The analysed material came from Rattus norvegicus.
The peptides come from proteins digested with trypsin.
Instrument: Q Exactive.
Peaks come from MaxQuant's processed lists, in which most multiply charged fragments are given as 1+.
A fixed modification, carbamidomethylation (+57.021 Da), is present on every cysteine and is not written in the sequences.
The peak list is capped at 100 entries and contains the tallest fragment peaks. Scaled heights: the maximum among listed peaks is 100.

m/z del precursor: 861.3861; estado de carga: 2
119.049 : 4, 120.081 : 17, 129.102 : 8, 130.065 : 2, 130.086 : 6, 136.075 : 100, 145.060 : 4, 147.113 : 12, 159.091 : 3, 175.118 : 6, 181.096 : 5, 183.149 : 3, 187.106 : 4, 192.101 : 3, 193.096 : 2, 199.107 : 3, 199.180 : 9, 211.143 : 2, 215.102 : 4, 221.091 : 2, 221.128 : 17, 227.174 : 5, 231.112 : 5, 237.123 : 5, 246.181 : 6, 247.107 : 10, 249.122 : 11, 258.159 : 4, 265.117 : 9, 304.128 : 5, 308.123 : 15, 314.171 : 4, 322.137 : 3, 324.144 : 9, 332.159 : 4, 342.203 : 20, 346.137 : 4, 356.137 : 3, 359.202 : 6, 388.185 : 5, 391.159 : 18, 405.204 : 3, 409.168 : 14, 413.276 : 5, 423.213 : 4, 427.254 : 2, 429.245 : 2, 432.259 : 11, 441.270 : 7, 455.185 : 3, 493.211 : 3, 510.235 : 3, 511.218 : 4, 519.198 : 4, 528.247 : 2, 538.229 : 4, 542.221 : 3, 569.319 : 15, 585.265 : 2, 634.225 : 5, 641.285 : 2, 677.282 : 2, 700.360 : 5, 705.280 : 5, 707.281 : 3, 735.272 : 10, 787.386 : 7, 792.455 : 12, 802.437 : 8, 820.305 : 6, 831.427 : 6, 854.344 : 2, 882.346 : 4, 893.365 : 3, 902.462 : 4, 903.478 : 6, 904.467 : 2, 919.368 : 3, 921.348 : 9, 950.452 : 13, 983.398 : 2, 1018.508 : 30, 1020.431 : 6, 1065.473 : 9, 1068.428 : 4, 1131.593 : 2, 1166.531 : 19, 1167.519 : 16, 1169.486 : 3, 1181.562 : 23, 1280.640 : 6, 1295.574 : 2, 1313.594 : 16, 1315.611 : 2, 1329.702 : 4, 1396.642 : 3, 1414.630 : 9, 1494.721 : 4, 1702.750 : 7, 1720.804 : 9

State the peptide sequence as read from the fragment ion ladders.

From precursor m/z 861.3861 and charge 2+, the neutral mass comes to 1720.758 Da.

In the y series, reading runs from the C-terminus and begins at water plus a proton (19.018):
y1 147.113: +128.095 = K
y2 246.181: +99.068 = V
y3 432.259: +186.078 = W
y4 569.319: +137.060 = H
y6 787.386: +218.067 = a gap that may be A + M(+15.99), or M + S (this step gives no order)
y7 950.452: +163.066 = Y
y8 1065.473: +115.021 = D
y9 1166.531: +101.058 = T
y10 1313.594: +147.063 = F
y11 1414.630: +101.036 = T
The last y ion falls 307.13 short of MH+, which corresponds to an unread stretch

The b ladder begins at 1.007 (a proton) and is read from the N-terminus:
b2 145.060: +144.053 = a gap that may be G + S (this step gives no order)
b3 308.123: +163.063 = Y
b4 409.168: +101.045 = T

Putting the steps together: [144.053]YTFTDY[218.067]HWVK. This is not a full sequence.

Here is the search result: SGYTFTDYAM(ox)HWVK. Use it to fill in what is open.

144.053: SG, 144.053 by calculation
218.067: AM(ox), 218.073 by calculation
Whole peptide: calculated 1720.756 Da, measured 1720.758.

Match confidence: 99%
Peak labels: {"136.075": "imm. Y", "1166.531": "y9", "391.159": "b4-H2O", "221.128": "int TF-CO", "120.081": "imm. F", "1313.594": "y10", "308.123": "b3", "569.319": "y4", "409.168": "b4", "950.452": "y7", "147.113": "y1", "432.259": "y3", "249.122": "int TF", "247.107": "int YT-H2O", "324.144": "int HW", "265.117": "int YT", "1414.630": "y11", "1065.473": "y8", "129.102": "y1-H2O", "787.386": "y6", "130.086": "y1-NH3", "246.181": "y2", "237.123": "int YT-CO", "304.128": "int GYT-H2O", "231.112": "int TF-H2O", "423.213": "int HWV", "538.229": "b5-H2O", "519.198": "int YAM(ox)H", "145.060": "b2", "159.091": "imm. W", "356.137": "int AM(ox)H", "322.137": "int GYT", "1396.642": "y11-H2O", "221.091": "int GY", "1295.574": "y10-H2O", "193.096": "int GY-CO"}